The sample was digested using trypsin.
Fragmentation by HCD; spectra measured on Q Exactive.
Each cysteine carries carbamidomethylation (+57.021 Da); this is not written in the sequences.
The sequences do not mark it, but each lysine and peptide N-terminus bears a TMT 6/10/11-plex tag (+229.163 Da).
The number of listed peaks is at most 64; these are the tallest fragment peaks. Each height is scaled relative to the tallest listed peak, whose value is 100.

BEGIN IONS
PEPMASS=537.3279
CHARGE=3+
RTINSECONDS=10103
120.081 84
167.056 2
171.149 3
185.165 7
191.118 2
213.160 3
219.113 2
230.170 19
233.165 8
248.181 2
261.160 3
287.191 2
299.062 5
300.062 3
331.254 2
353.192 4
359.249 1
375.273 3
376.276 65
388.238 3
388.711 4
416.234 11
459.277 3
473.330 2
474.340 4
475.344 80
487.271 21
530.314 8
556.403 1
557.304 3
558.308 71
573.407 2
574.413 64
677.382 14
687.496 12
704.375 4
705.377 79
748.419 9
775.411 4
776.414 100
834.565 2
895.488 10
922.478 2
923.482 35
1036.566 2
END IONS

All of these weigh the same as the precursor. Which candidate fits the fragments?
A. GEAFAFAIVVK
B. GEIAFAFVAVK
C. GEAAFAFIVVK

C, that is, GEAAFAFIVVK. How many b and y ions match? 10 for A, 4 for B and 13 for C.

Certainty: high
Identified fragments: 376.276 -> y1 | 475.344 -> y2 | 574.413 -> y3 | 687.496 -> y4 | 834.565 -> y5 | 287.191 -> b1 | 416.234 -> b2 | 487.271 -> b3 | 558.308 -> b4 | 705.377 -> b5 | 776.414 -> b6 | 923.482 -> b7 | 1036.566 -> b8 | 359.249 -> y1-NH3 | 556.403 -> y3-H2O | 388.238 -> a2 | 459.277 -> a3 | 530.314 -> a4 | 677.382 -> a5 | 748.419 -> a6 | 895.488 -> a7 | 185.165 -> internal-IV-CO | 191.118 -> internal-AF-CO | 213.160 -> internal-IV | 219.113 -> internal-AF | 233.165 -> internal-FI-CO | 261.160 -> internal-FI | 120.081 -> F immonium | 230.170 -> whole tag